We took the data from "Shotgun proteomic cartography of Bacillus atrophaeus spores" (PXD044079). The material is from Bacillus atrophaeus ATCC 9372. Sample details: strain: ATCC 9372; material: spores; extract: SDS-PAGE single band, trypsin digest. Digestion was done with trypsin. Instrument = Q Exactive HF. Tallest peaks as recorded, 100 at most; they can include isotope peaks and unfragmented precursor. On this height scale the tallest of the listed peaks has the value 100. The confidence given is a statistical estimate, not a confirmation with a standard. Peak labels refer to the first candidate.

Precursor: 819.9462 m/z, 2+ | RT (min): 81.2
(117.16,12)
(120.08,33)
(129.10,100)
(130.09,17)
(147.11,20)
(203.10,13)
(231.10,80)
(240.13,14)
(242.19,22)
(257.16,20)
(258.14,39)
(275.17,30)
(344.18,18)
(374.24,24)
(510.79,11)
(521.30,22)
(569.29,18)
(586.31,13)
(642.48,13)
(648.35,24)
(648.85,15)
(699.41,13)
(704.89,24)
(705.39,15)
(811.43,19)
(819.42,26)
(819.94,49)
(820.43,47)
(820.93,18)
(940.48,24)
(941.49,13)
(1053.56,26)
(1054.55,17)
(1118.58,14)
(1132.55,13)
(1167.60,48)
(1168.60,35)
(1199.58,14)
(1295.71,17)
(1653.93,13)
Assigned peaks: 120.08 [immonium F] | 129.10 [y(1)-H2O] | 130.09 [y(1)-NH3] | 147.11 [y(1)] | 203.10 [a(2)] | 231.10 [b(2)] | 242.19 [LK internal] | 257.16 [y(2)-H2O] | 258.14 [y(2)-NH3] | 275.17 [y(2)] | 344.18 [b(3)] | 374.24 [y(3)] | 521.30 [y(4)] | 569.29 [b(5)-NH3] | 586.31 [b(5)] | 648.35 [y(11)++] | 648.85 [y(11)++ isotope] | 699.41 [b(6)] | 704.89 [y(12)++] | 705.39 [y(12)++ isotope] | 811.43 [parent-NH3++] | 819.94 [parent++] | 940.48 [y(8)] | 941.49 [y(8) isotope] | 1053.56 [y(9)] | 1054.55 [y(9) isotope] | 1118.58 [b(10)] | 1167.60 [y(10)] | 1168.60 [y(10) isotope] | 1295.71 [y(11)]
Peptide: TELKNLNSFAFVQK (99%)
Mods: none
Formula: C75H119N19O22
Precursor error: +0.1 ppm
Bonds covered: 9 of 13
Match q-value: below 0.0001
Protein match: Aspartyl/glutamyl-tRNA(Asn/Gln) amidotransferase subunit B (gatB, A0ABM5LTF7)
Order not shown by the fragments: T1-E2, N7-A10